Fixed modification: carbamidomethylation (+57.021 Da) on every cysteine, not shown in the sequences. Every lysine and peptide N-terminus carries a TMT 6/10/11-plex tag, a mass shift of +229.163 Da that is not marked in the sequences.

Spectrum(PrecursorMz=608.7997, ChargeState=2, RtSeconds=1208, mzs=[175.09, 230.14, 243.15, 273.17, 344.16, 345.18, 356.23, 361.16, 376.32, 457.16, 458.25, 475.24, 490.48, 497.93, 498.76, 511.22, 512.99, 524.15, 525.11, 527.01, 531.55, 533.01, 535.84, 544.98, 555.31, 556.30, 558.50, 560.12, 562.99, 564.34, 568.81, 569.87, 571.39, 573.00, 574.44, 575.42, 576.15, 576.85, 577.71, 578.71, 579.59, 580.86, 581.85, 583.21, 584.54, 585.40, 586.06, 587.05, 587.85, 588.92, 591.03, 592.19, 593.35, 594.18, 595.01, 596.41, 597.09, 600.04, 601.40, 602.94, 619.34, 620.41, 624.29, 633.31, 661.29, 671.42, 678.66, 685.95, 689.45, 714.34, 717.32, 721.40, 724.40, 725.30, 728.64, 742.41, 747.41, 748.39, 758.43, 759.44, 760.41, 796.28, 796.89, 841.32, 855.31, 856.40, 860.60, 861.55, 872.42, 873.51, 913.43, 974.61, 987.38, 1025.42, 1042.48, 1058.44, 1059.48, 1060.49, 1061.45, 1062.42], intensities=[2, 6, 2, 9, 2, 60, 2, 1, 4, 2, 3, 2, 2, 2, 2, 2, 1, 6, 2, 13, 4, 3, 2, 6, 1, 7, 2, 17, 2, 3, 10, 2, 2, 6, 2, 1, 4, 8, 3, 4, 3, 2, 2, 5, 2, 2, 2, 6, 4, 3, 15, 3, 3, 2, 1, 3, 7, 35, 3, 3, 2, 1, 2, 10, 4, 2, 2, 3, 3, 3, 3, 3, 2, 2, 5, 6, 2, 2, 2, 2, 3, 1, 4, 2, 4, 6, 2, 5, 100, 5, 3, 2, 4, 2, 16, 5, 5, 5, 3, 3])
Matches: {"DPNWNGER": 0.99}
Modified residues: only the fixed ones | Monoisotopic mass: 1215.5835 Da | Mass error: +1.1 ppm | Matched intensity: 45% | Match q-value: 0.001 | Protein: Protein CASC3 (CASC3, O15234) | Protein positions: 270-277 | Protein's organism: Homo sapiens | Observed mass: 1215.585 Da | Order taken from the database: P2-N3
Annotation:
y1 175.09
y3-NH3 344.16
b1 345.18
y4-NH3 458.25
b3 556.30
precursor-H2O++ 600.04
y5 661.29
a4 714.34
b4-H2O 724.40
b4 742.41
b5 856.40
y7 872.42
y7 isotope 873.51
b6 913.43
b7 1042.48

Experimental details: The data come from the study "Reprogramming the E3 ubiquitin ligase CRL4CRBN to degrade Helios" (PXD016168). Biological source: Homo sapiens. Protease: trypsin. Data were collected with CID fragmentation on Orbitrap Fusion Lumos. Expect fragment mass errors of up to 0.5 m/z.